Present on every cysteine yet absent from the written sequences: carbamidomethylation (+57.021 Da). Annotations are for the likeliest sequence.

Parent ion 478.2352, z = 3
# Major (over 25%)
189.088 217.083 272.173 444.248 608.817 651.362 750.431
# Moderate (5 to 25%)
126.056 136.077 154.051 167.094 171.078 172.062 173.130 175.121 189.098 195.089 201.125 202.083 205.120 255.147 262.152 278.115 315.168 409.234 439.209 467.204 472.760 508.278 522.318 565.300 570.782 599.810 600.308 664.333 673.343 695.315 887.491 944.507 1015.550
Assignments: 175.121 = y1, 272.173 = y2, 409.234 = y3, 205.120 = y3^2+, 522.318 = y4, 651.362 = y5, 750.431 = y6, 887.491 = y7, 444.248 = y7^2+, 944.507 = y8, 472.760 = y8^2+, 1015.550 = y9, 508.278 = y9^2+, 565.300 = y10^2+, 608.817 = y11^2+, 673.343 = y12^2+, 217.083 = b2, 255.147 = y2-17, 599.810 = y11-18^2+, 600.308 = y11-17^2+, 664.333 = y12-18^2+, 189.088 = a2, 167.094 = internal GH-28, 195.089 = internal GH, 202.083 = internal SN
Putative IDs: {"SESNAGHVELHPR": "99%"}
Modified residues: none
Calculated mass: 1431.6855 Da
Precursor error: -1.2 ppm
Backbone bonds with an ion: 12 of 12
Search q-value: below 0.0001
Protein's organism: Trichoplusia ni
Measured neutral mass: 1431.684 Da

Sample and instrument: Organism: Trichoplusia ni. Sample details: strain: High Five cells; material: purified recombinant human UBR4/KCMF1/CALM1 complex with copurified insect proteins; extract: HisTrap affinity and size-exclusion purification. The proteins were cleaved with trypsin. MS instrument: Orbitrap Exploris 480 | fragmentation: HCD.